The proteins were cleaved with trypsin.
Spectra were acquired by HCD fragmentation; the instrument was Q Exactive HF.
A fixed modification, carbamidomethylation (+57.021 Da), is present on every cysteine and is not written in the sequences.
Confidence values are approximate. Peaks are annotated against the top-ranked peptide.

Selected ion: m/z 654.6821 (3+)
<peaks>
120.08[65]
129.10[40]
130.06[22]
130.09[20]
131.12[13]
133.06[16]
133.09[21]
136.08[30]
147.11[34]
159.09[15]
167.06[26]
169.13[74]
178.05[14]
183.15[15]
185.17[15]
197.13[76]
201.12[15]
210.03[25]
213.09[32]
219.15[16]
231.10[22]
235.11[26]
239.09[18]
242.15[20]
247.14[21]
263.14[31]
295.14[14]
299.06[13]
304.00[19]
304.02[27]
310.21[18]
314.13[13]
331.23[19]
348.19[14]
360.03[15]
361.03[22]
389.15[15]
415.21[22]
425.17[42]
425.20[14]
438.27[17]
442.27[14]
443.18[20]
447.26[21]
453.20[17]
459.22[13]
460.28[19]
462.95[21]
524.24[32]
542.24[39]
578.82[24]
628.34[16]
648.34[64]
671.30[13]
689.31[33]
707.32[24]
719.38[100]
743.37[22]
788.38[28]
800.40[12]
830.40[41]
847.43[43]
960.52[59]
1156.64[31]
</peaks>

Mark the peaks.
147.11  y1
331.23  y3
460.28  y4
648.34  y6
719.38  y7
847.43  y8
960.52  y9
1156.64  y11
578.82  y11++
231.10  b2
707.32  b6
129.10  y1-H2O
130.09  y1-NH3
830.40  y8-NH3
415.21  y8-H2O++
213.09  b2-H2O
443.18  b4-H2O
542.24  b5-H2O
689.31  b6-H2O
788.38  b7-H2O
169.13  int. VP-CO
197.13  int. VP
201.12  int. TV
219.15  int. VF-CO
242.15  int. IQ
247.14  int. VF
310.21  int. PVI
348.19  int. TVF
389.15  int. AGME
438.27  int. PVIQ
447.26  int. TVFV
120.08  immonium F

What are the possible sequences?
ETETVFVPVIQAGMEALK [99%]

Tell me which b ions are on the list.
b2 and b6.

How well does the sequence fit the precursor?
Taking 654.6799 as the calculated m/z, the error equals +3.3 ppm.

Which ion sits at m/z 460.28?
Peak at m/z 460.28, assigned y4: the last 4 residues (EALK), charge 1+.